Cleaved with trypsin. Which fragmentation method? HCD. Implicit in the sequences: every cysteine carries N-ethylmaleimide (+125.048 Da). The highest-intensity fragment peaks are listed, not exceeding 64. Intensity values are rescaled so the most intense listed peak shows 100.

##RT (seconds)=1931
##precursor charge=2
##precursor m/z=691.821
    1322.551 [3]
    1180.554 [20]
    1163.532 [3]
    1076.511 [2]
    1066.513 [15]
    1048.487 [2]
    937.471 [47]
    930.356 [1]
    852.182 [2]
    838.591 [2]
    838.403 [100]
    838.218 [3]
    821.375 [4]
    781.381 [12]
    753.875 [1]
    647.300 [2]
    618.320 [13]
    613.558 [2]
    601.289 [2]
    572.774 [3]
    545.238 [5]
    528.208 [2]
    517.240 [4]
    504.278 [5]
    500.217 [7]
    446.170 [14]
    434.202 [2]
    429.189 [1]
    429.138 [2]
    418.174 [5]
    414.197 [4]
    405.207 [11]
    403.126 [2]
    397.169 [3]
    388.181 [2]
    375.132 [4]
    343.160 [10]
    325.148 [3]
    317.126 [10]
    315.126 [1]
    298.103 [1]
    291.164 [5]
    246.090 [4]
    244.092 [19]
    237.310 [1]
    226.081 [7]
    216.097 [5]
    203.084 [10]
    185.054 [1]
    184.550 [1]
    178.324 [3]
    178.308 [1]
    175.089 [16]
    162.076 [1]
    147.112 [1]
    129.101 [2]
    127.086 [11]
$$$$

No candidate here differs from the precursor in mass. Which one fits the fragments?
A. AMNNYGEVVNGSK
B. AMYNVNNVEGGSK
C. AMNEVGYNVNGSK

Answer: C
b and y ions with a match: 8 for A, 4 for B and 14 for C.

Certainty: 0.99
Peak assignments: 129.101 y1-H2O | 147.112 y1 | 175.089 a2 | 203.084 b2 | 216.097 int(NE-CO) | 226.081 int(NE-H2O) | 244.092 int(NE) | 246.090 int(MN) | 291.164 y3 | 317.126 b3 | 325.148 int(NEV-H2O) | 343.160 int(NEV) | 375.132 int(MNE) | 388.181 y4-NH3 | 405.207 y4 | 418.174 a4 | 429.138 b4-NH3 | 434.202 int(VGYN) | 446.170 b4 | 504.278 y5 | 517.240 a5 | 528.208 b5-NH3 | 545.238 b5 | 601.289 y6-NH3 | 618.320 y6 | 647.300 y12-H2O++ | 781.381 y7 | 821.375 y8-NH3 | 838.403 y8 | 937.471 y9 | 1066.513 y10 | 1163.532 y11-NH3 | 1180.554 y11